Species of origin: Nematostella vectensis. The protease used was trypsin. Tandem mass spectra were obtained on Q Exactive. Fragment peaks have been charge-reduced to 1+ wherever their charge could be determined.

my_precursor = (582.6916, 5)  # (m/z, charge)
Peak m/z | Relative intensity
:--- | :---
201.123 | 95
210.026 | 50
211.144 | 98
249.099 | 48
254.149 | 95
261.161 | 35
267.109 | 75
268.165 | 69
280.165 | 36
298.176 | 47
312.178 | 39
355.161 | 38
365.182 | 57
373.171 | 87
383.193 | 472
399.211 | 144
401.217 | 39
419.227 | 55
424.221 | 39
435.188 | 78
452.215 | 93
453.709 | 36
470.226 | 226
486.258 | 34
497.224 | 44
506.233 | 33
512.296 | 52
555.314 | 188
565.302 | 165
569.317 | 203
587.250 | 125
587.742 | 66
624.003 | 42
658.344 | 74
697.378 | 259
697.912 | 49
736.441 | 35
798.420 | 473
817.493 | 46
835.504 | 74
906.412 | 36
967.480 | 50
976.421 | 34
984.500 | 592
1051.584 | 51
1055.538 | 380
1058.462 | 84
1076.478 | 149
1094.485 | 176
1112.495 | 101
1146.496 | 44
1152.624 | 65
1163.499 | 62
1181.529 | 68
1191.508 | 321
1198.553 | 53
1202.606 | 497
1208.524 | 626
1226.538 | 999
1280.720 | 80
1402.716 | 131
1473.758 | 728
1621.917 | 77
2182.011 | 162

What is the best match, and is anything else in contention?
EHQKGNETSTNPIASIFAWTQGLSHR (prob. 99%)

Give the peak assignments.
201.123 [internal SI], 211.144 [internal PI], 249.099 [b2-H2O], 261.161 [internal IF], 267.109 [b2], 312.178 [y2], 399.211 [y3], 419.227 [internal ASIF], 453.709 [b8-H2O 2+], 497.224 [b9-H2O 2+], 506.233 [b9 2+], 512.296 [y4], 569.317 [y5], 658.344 [y11 2+], 697.378 [y6], 798.420 [y7], 906.412 [b8-H2O], 967.480 [y8-NH3], 984.500 [y8], 1055.538 [y9], 1094.485 [b10-H2O], 1112.495 [b10], 1202.606 [y10], 1208.524 [b11-H2O], 1226.538 [b11], 1402.716 [y12], 1473.758 [y13]